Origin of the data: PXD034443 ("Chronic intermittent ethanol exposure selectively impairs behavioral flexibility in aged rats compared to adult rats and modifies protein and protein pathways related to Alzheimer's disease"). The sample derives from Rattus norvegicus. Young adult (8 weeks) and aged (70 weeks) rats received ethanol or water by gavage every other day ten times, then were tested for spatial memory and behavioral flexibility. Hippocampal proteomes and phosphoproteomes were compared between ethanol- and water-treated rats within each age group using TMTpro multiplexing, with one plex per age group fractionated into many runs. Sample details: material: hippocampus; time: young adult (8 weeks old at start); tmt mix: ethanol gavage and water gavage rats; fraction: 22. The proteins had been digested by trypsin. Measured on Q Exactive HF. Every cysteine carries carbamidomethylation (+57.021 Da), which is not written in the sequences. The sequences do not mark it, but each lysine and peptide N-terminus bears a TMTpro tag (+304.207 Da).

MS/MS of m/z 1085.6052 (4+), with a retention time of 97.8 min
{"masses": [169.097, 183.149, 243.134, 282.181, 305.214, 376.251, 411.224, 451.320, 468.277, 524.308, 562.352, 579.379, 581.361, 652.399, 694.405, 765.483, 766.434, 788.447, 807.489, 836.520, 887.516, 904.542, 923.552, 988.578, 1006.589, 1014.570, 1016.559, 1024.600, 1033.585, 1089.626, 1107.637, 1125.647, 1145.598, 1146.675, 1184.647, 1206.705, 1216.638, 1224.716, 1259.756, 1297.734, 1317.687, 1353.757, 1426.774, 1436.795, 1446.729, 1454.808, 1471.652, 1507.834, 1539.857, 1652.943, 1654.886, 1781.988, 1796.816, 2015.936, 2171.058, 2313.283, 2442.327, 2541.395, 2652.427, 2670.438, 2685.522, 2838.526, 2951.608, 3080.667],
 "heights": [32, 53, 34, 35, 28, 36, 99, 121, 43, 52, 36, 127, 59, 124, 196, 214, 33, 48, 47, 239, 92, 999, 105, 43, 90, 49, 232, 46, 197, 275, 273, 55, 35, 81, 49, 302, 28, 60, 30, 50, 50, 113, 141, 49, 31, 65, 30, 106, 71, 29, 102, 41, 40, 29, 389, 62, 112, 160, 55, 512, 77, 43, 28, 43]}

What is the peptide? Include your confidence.
YIAIASTTVETAEPEKEVEPALELLEPIDQK - very strong

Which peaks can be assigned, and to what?
904.542 y5, 2670.438 b19, 1206.705 b9-H2O, 1107.637 b8-H2O, 836.520 b5, 1016.559 y6-NH3, 765.483 b4, 1033.585 y6, 694.405 y3, 2541.395 b18, 579.379 y2, 652.399 b3, 451.320 y1, 1353.757 b10, 2442.327 b17, 1507.834 b12-H2O, 923.552 b6, 1654.886 b13, 411.224 int EPAL, 887.516 y5-NH3, 1006.589 b7-H2O, 1146.675 y7, 2685.522 y18, 1454.808 b11, 2313.283 b16, 1224.716 b9, 581.361 b2, 1125.647 b8, 2652.427 b19-H2O, 524.308 int PALEL, 1436.795 b11-H2O, 788.447 int EPEK, 807.489 y4, 1024.600 b7, 2838.526 b21, 3080.667 b23, 468.277 b1, 1781.988 y13-NH3, 562.352 y2-NH3, 282.181 int PAL, 243.134 int LE, 169.097 int PA, 1259.756 y8, 1652.943 y12-NH3, 2951.608 b22, 305.214 tag ion

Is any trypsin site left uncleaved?
1, located after K16.